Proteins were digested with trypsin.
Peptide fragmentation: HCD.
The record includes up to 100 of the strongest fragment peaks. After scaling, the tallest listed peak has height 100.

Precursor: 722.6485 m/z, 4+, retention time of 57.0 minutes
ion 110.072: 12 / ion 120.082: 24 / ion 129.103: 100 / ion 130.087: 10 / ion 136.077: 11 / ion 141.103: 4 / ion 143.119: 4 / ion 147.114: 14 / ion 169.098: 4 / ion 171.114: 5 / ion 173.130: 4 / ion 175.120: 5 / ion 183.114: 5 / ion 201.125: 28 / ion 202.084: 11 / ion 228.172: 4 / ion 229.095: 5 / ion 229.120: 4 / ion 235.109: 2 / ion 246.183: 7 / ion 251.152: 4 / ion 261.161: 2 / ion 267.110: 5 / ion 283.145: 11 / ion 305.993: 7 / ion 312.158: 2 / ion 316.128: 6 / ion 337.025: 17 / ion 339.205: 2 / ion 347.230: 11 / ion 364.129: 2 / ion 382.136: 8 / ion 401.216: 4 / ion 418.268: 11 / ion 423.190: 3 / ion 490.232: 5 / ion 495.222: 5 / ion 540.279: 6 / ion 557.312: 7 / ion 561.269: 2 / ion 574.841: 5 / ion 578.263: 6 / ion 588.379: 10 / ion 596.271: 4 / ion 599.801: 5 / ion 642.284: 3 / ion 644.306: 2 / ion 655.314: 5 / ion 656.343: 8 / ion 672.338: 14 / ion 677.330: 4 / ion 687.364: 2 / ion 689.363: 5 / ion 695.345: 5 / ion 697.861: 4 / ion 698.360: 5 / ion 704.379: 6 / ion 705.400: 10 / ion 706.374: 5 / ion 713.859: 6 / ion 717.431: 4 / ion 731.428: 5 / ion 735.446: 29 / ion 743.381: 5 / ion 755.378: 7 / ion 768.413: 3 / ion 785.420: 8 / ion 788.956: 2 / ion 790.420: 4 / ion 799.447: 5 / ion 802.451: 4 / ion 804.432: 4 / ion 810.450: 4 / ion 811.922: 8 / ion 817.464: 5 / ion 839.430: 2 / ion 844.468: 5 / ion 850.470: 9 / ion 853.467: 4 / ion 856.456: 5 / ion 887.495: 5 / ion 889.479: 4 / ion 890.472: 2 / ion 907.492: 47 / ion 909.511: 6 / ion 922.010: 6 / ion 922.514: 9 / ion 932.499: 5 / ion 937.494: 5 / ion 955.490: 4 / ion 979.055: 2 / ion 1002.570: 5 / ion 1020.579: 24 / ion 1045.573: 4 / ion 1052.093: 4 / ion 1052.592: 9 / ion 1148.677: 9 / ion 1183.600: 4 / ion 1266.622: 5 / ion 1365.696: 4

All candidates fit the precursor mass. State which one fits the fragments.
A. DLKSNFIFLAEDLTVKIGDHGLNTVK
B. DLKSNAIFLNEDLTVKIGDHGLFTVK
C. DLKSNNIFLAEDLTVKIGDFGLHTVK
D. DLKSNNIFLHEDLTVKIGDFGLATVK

Answer: D (DLKSNNIFLHEDLTVKIGDFGLATVK).

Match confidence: very high
Fragment matches: 129.103 (y1-H2O), 907.492 (y9), 735.446 (y7), 201.125 (a2), 120.082 (imm(F)), 1020.579 (y10), 672.338 (b6), 147.114 (y1), 110.072 (imm(H)), 202.084 (internal SN), 347.230 (y3), 418.268 (y4), 130.087 (y1-NH3), 588.379 (y6), 1148.677 (y11), 850.470 (y8), 1052.592 (y19++ 13C), 922.514 (y17++ 13C), 656.343 (b11++), 811.922 (b14-H2O++), 785.420 (b7), 382.136 (internal HED), 246.183 (y2), 922.010 (y17++), 316.128 (internal SNN), 540.279 (b5-H2O), 713.859 (b12++), 495.222 (internal LHED), 171.114 (internal IG), 844.468 (y23+++), 229.095 (internal NN), 1002.570 (y10-H2O), 574.841 (y11++), 267.110 (internal HE), 655.314 (b6-NH3), 932.499 (b8), 1052.093 (y19++), 853.467 (y16++), 1045.573 (b9), 717.431 (y7-H2O), 229.120 (b2), 228.172 (y2-H2O), 889.479 (y9-H2O), 143.119 (internal IG-CO), 251.152 (internal LH), 339.205 (b3-H2O), 364.129 (internal HED-H2O), 788.956 (y15++), 261.161 (internal IF), 890.472 (y9-NH3)